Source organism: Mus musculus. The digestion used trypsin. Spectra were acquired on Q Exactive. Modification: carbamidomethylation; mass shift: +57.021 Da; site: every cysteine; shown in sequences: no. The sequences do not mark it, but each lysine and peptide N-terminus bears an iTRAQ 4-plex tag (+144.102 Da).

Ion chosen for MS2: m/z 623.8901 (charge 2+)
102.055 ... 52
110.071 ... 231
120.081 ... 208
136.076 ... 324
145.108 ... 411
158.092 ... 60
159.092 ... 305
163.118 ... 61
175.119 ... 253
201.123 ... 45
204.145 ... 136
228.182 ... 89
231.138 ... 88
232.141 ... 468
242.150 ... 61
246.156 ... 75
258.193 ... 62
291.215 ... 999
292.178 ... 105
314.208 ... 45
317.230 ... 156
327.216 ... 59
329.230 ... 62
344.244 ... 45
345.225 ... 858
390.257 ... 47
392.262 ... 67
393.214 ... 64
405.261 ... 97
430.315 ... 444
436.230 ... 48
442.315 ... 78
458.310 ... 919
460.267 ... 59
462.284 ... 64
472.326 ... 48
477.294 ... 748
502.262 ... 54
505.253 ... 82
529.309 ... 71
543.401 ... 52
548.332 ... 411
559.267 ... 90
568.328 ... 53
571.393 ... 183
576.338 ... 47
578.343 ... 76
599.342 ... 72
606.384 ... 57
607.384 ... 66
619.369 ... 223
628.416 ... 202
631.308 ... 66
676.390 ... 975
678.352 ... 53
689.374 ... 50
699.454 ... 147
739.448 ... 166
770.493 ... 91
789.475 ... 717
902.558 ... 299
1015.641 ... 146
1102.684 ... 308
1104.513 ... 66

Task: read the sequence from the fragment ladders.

Precursor m/z = 623.8901, charge = 2+, neutral mass = 1245.766 Da.

For the y series, read from the C-terminus and start from water plus a proton (19.018):
y1 291.215: +272.197 = K(+144.10)
y2 477.294: +186.079 = W
y3 548.332: +71.038 = A
y4 619.369: +71.037 = A
y5 676.390: +57.021 = G
y6 789.475: +113.085 = L/I
y7 902.558: +113.083 = L/I
y8 1015.641: +113.083 = L/I
Between the last y ion and the whole peptide (MH+): 231.13 = S with the terminal +144.10

b series from the N-terminal end, starting value H+ (1.007):
b1 232.141: +231.134 = S with the terminal +144.10
b2 345.225: +113.084 = L/I
b3 458.310: +113.085 = L/I
b4 571.393: +113.083 = L/I
b5 628.416: +57.023 = G
b6 699.454: +71.038 = A
b7 770.493: +71.039 = A
Delta (MH+ - H2O - last b): 458.27 = a gap, perhaps K(+144.10) + W

The matched peptide is SLLLGAAWK, calculated mass 1245.769 Da. Caveat: nothing in these steps tells L from I.

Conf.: confident, 99%
Fragment ions:
- whole tag, 145.108
- Imm-W, 159.092
- a1, 204.145
- b1, 232.141
- internal-LGA, 242.150
- y1, 291.215
- a2, 317.230
- b2-H2O, 327.216
- b2, 345.225
- a3, 430.315
- b3, 458.310
- y2-NH3, 460.267
- y2, 477.294
- a4, 543.401
- y3, 548.332
- b4, 571.393
- y4, 619.369
- b5, 628.416
- y5, 676.390
- b6, 699.454
- b7, 770.493
- y6, 789.475
- y7, 902.558
- y8, 1015.641